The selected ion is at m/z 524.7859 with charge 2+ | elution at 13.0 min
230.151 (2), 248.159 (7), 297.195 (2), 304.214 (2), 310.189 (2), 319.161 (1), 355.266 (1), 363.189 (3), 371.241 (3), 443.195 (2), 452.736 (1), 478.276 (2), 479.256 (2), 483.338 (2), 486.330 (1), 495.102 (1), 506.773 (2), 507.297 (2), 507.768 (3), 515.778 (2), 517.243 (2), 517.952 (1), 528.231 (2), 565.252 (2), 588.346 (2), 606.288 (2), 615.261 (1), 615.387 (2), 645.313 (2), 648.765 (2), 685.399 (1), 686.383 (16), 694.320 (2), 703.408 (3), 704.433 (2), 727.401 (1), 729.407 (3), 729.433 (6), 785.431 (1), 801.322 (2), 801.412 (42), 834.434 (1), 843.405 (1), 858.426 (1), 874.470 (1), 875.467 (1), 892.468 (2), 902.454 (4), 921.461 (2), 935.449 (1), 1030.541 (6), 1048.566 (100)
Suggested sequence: RITISDDTK
Chance of being right: 0.99
Monoisotopic mass: 1047.5560 Da; Error: +1.2 ppm; Source protein: TonB-dependent receptor, plug (Fjoh_0150, A5FNN2); Organism: Flavobacterium johnsoniae; Observed mass: 1047.557 Da; Order not fixed by the main ion series: I2-T3, S5-D6
Fragment ions:
230.151 2 y2-H2O
248.159 7 y2
297.195 2 unknown
304.214 2 unknown
310.189 2 unknown
319.161 1 unknown
355.266 1 unknown
363.189 3 y3
371.241 3 b3
443.195 2 unknown
452.736 1 unknown
478.276 2 unknown
479.256 2 unknown
483.338 2 unknown
486.330 1 unknown
495.102 1 unknown
506.773 2 unknown
507.297 2 unknown
507.768 3 unknown
515.778 2 precursor-H2O 2+
517.243 2 unknown
517.952 1 unknown
528.231 2 unknown
565.252 2 y5
588.346 2 unknown
606.288 2 unknown
615.261 1 unknown
615.387 2 unknown
645.313 2 unknown
648.765 2 unknown
685.399 1 unknown
686.383 16 b6
694.320 2 unknown
703.408 3 unknown
704.433 2 unknown
727.401 1 unknown
729.407 3 unknown
729.433 6 unknown
785.431 1 unknown
801.322 2 unknown
801.412 42 b7
834.434 1 unknown
843.405 1 unknown
858.426 1 unknown
874.470 1 a8
875.467 1 unknown
892.468 2 y8
902.454 4 b8
921.461 2 unknown
935.449 1 unknown
1030.541 6 unknown
1048.566 100 precursor

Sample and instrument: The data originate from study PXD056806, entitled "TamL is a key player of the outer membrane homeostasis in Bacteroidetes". The sample was sourced from Flavobacterium johnsoniae. The sample: medium: CYE medium. Proteins were subjected to digestion with trypsin. MS instrument: timsTOF Pro.